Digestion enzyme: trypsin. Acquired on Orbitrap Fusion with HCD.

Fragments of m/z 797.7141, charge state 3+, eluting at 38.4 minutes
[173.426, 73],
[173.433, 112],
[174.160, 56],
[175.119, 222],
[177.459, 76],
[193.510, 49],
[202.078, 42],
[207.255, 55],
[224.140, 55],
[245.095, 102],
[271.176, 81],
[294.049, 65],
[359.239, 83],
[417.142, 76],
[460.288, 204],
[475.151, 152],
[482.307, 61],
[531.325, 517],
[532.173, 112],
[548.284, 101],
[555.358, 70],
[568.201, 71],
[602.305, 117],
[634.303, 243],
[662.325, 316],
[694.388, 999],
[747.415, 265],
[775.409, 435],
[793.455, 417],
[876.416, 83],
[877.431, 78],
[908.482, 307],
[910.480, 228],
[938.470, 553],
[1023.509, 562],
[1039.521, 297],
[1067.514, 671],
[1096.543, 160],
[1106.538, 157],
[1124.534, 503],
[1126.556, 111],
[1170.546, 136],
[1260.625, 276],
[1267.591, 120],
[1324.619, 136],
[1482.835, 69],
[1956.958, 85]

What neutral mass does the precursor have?
2390.120 Da, i.e. (m/z − 1.00728) × 3.

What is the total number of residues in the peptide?
A total of 20 residues.

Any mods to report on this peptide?
Yes, report oxidation on M11.

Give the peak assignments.
175.119 (y1); 245.095 (int. PM[+15.9949]); 271.176 (y2-NH3); 359.239 (y3); 417.142 (int. GPM[+15.9949]D); 460.288 (y4); 475.151 (int. PM[+15.9949]DD); 531.325 (y5); 548.284 (b4); 602.305 (y11-CH4SO++); 634.303 (y11++); 662.325 (b5); 694.388 (y6); 747.415 (a6); 775.409 (b6); 793.455 (y7); 908.482 (y8); 910.480 (a7); 938.470 (b7); 1023.509 (y9); 1039.521 (a8); 1067.514 (b8); 1096.543 (a9); 1124.534 (b9); 1170.546 (y10); 1260.625 (y12-CH4SO); 1267.591 (y11); 1324.619 (y12)

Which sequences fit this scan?
YRVENLYEGPM[+15.9949]DDVYATAIR, 0.99

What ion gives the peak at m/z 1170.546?
The ion observed at m/z 1170.546 is y10. It represents the last 10 residues (MDDVYATAIR), charge 1+.

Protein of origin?
Elongation factor 2 (O23755, Beta vulgaris), residues 349 to 368.

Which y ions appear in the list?
y1, y3, y4, y5, y6, y7, y8, y9, y10, y11 and y12.

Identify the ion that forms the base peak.
Peak m/z 694.388 -> y6: the last 6 residues (YATAIR), charge 1+.